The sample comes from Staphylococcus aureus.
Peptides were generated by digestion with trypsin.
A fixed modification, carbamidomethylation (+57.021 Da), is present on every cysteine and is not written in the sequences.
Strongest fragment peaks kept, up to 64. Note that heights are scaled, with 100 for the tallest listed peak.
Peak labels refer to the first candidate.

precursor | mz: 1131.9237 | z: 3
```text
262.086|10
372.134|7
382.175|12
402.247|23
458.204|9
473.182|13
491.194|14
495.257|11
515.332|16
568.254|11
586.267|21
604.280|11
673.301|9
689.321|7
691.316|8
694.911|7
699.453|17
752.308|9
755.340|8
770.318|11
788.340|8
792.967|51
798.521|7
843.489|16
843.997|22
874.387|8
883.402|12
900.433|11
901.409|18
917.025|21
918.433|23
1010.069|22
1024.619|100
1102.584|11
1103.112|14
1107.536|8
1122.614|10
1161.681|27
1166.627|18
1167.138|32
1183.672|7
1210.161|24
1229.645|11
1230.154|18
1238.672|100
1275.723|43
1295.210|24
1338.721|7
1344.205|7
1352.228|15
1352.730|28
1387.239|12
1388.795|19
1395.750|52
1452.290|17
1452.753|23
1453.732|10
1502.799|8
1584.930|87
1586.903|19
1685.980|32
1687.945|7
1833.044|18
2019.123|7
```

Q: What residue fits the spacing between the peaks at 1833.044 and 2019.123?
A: For a gap of 186.079, the match is tryptophan (W), with residue mass 186.079.

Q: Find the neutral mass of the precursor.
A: 3392.749 Da; that is (m/z − 1.00728) times 3.

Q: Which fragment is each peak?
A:
y4	402.247
y5	515.332
y7	699.453
y8	798.521
y10	1024.619
y11	1161.681
y12	1275.723
y13	1388.795
y13 2+	694.911
y15	1584.930
y15 2+	792.967
y16	1685.980
y16 2+	843.489
y17	1833.044
y17 2+	917.025
y18	2019.123
y18 2+	1010.069
y22 2+	1166.627
y23 2+	1210.161
y24 2+	1238.672
y25 2+	1295.210
y26 2+	1352.228
y27 2+	1395.750
y28 2+	1452.290
y29 2+	1502.799
b5	491.194
b6	604.280
b7	691.316
b9	918.433
y21-NH3 2+	1122.614
y24-H2O 2+	1229.645
y24-NH3 2+	1230.154
y27-NH3 2+	1387.239
b4-H2O	372.134
b5-H2O	473.182
b6-H2O	586.267
b7-H2O	673.301
b8-NH3	788.340
b9-H2O	900.433
b9-NH3	901.409
int(TC)	262.086
y16 2+ iso1	843.997
y22 2+ iso1	1167.138
y26 2+ iso1	1352.730

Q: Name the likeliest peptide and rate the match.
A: GATCTISNIGSAGGQWFTPVINHPEVAILGIGR (0.90)

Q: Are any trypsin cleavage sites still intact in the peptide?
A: No.

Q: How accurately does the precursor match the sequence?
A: The calculated m/z comes out at 1131.9173, for an error of +5.7 ppm.

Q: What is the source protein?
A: Dihydrolipoyllysine-residue acetyltransferase component of pyruvate dehydrogenase complex (pdhC, Q59821), residues 343 to 375 (not unique: other genes encoding it, 1).